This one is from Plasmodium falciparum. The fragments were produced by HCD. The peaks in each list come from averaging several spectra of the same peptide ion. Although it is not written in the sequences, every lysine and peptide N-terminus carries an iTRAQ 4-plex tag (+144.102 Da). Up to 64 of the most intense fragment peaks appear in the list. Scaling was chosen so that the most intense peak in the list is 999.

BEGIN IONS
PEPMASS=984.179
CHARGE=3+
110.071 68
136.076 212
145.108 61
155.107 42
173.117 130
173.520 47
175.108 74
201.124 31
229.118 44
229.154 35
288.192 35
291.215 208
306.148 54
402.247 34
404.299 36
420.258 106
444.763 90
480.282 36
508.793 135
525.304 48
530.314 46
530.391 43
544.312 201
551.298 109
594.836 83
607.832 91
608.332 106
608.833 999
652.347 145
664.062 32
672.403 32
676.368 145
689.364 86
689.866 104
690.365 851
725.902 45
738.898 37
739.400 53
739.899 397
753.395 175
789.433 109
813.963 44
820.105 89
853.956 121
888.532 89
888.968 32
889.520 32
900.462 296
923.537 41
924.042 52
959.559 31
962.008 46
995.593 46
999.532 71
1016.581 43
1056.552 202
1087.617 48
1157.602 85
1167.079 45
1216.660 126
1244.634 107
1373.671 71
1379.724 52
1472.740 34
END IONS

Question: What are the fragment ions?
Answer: y1 +K 291.215, y2 +E 420.258, y3 +M 551.298, y4 +T 652.347, y5 +T 753.395, y6 +F 900.462, y7 +V 999.532, y8 +G 1056.552, y9 +T 1157.602, y10 +S 1244.634, y11 +E 1373.671, y12 +V 1472.740, b2 +IK 530.391, b5++ +WGD 444.763, b6 +A 959.559, b6++ 480.282, b7 +G 1016.581, b7++ 508.793, b8 +A 1087.617, b8++ 544.312, b9 +E 1216.660, b9++ 608.833, b10 +Y 1379.724, b10++ 690.365, b11++ +V 739.899, b12++ +V 789.433, b13++ +E 853.956, y2-H2O 402.247, internal VE-CO 201.124, internal VE 229.118, immonium Y 136.076, tag ion 145.108

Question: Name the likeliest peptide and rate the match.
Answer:
- IKWGDAGAEYVVESTGVFTTMEK (confident, 99%)

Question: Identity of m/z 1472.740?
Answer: Identity of m/z 1472.740: y12 - the last 12 residues (VESTGVFTTMEK), charge 1+.